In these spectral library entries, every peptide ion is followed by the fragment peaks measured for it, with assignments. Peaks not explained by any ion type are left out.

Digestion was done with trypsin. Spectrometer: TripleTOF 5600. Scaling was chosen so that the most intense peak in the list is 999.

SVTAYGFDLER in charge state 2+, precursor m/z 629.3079
120.082 117 imm(F)
136.078 225 imm(Y)
159.113 309 a2
175.117 162 y1
187.107 126 b2
270.148 216 b3-18
304.163 45 y2
320.123 45 int GFD
341.183 171 b4-18
359.193 54 b4
417.247 225 y3
504.248 81 b5-18
532.277 171 y4
536.259 99 y9^2
579.277 59 b6
736.364 999 y6
899.423 990 y7
970.464 353 y8
1071.510 819 y9
Est. probability: 0.99

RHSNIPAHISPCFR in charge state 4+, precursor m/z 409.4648
110.071 999 imm(H)
112.088 118 imm(R-17)
158.092 96 y1-17
175.118 75 y1
277.140 140 b2-17
294.168 148 b2
322.188 64 y2
364.173 53 b3-17
381.202 64 b3
495.240 427 b4
505.224 53 y4-17
522.247 200 y4
580.331 274 a5
591.294 43 b5-17
608.326 162 b5
609.280 358 y5
722.362 232 y6
776.430 85 b7
859.433 53 y7
930.453 40 y8
Est. probability: 0.99

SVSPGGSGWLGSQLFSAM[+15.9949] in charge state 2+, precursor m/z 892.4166
166.053 487 y1
173.092 36 y2-64
187.106 74 b2
237.092 414 y2
274.140 353 b3
324.125 694 y3
453.181 97 y4-18
471.193 503 y4
485.238 73 b6
542.240 110 int PGGSGW
554.248 73 b7-18
572.266 97 b7
584.266 207 y5
712.331 195 y6
797.360 281 b9-18
799.362 254 y7
815.363 355 b9
856.386 745 y8
910.441 268 b10-18
928.442 598 b10
969.473 431 y9
985.476 121 b11
1054.490 110 b12-18
1072.517 159 b12
1155.541 77 y10
1182.562 110 b13-18
1200.569 253 b13
1295.625 146 b14-18
1296.606 49 b14-17
1299.608 49 y12
1313.649 378 b14
1356.601 49 y13
1442.702 236 b15-18
1460.709 999 b15
1547.752 285 b16
1600.769 118 b17-18
1618.786 223 b17
Est. probability: 0.99

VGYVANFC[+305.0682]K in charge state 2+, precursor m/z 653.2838
129.102 149 a2
130.085 42 y1-17
136.075 999 imm(Y)
147.113 84 y1
157.099 52 b2
285.155 113 int VAN
320.160 613 b3
391.199 99 int GYVA
391.236 159 a4
419.227 159 b4
555.191 52 y2
702.252 66 y3
816.302 130 y4
870.316 84 y5-17
887.338 658 y5
986.412 307 y6
1149.475 195 y7
1189.473 29 y8-17
1206.491 156 y8
Est. probability: 0.90